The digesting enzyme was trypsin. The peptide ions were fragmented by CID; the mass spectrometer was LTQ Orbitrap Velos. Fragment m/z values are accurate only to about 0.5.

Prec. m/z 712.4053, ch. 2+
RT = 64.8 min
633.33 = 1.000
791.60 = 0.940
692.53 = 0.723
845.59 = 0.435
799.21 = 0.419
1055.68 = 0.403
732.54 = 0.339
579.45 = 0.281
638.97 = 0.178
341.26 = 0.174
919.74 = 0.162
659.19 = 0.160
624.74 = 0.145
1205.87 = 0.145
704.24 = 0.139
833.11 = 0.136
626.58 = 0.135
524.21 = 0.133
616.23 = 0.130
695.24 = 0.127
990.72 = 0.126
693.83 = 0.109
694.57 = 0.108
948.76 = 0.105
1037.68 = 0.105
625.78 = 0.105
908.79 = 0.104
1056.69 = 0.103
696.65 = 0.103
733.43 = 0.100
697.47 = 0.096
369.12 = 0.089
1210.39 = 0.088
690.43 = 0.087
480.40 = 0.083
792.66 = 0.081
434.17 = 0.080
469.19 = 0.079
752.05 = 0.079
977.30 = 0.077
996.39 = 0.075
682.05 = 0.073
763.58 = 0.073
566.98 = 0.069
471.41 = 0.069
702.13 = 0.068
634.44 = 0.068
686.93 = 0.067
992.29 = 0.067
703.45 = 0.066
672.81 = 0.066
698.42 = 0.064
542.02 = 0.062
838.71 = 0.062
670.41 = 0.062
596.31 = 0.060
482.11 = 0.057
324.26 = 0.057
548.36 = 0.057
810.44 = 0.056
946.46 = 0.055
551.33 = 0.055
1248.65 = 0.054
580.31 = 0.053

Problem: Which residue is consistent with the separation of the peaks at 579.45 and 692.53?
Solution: Measured gap 113.08 versus residue mass 113.08: a match to leucine or isoleucine (L/I).

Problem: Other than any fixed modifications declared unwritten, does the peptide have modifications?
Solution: The answer is no.

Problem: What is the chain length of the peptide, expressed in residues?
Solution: It contains 14 residues.

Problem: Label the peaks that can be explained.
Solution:
434.17	y4
633.33	y6 +QA
732.54	y7 +V
845.59	y8 +I
1055.68	y10 +PI
579.45	b6
692.53	b7 +I
791.60	b8 +V
919.74	b9 +Q
990.72	b10 +A
1205.87	b12 +SQ
1037.68	y10-H2O
341.26	a4
763.58	a8
703.45	precursor-H2O^2
580.31	b6 iso1
634.44	y6 iso1
733.43	y7 iso1
792.66	b8 iso1
1056.69	y10 iso1

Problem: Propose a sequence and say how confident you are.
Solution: VLGVPIIVQASQAE (near certain, 99%)

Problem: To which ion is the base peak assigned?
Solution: The annotation at m/z 633.33 is y6, which stands for the last 6 residues (QASQAE), charge 1+.

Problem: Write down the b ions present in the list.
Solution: b6, b7, b8, b9, b10 and b12.

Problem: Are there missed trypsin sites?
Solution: No, none.